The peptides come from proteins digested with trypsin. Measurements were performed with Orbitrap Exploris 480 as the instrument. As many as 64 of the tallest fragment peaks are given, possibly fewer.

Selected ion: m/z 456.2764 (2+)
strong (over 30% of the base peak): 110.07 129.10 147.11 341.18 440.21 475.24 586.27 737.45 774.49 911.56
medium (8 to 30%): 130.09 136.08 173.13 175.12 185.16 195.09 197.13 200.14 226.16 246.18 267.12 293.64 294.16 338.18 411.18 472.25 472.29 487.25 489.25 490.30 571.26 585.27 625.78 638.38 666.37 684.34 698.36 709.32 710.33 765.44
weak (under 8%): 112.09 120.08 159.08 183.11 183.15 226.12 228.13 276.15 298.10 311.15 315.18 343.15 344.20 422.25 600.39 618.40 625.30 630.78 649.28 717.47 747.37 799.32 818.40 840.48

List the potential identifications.
1. HGVKPFVK (prob. 0.99)

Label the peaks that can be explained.
immonium H (110.07) | immonium F (120.08) | y_1-H2O (129.10) | y_1-NH3 (130.09) | y_1 (147.11) | b_2 (195.09) | y_2 (246.18) | b_3-H2O (276.15) | b_3 (294.16) | internal PFV (344.20) | b_4 (422.25) | y_4 (490.30) | y_5 (618.40) | a_6 (638.38) | b_6 (666.37) | y_6 (717.47) | a_7 (737.45) | b_7 (765.44) | y_7 (774.49)

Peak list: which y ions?
y1, y2, y4, y5, y6 and y7.

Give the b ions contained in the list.
b2, b3, b4, b6 and b7.